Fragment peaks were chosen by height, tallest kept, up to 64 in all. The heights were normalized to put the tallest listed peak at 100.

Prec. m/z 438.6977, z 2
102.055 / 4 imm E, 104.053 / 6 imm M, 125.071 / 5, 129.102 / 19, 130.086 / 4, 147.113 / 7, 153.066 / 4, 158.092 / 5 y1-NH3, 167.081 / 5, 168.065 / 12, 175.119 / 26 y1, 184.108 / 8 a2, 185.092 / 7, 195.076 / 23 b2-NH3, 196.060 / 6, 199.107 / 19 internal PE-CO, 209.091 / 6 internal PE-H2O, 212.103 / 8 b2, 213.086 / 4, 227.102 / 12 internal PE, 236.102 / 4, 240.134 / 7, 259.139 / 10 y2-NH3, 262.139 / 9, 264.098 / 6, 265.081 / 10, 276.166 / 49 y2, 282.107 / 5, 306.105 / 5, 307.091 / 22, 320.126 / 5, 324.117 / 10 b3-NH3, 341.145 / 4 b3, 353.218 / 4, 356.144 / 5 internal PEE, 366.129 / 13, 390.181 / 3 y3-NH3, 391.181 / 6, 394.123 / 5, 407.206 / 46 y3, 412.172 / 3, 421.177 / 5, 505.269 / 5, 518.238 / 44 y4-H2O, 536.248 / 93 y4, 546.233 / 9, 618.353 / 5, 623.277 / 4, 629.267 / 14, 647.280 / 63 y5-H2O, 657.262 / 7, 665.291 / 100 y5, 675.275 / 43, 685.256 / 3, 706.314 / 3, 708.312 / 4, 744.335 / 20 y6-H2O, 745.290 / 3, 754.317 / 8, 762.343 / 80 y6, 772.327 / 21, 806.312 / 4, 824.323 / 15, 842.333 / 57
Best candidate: NPEEMTR
Estimated confidence: 99%
PTMs: none | Theoretical neutral mass: 875.3807 Da | Mass error: +0.1 ppm | Share of listed intensity explained: 62% | Backbone bonds with an ion: 6 of 6 | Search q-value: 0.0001 | Observed mass: 875.381 Da | Residues the ladder does not order: none

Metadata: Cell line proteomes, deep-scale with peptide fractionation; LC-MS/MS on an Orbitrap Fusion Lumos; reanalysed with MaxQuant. The peptides come from proteins digested with trypsin. What were the spectra measured on? Orbitrap Fusion Lumos.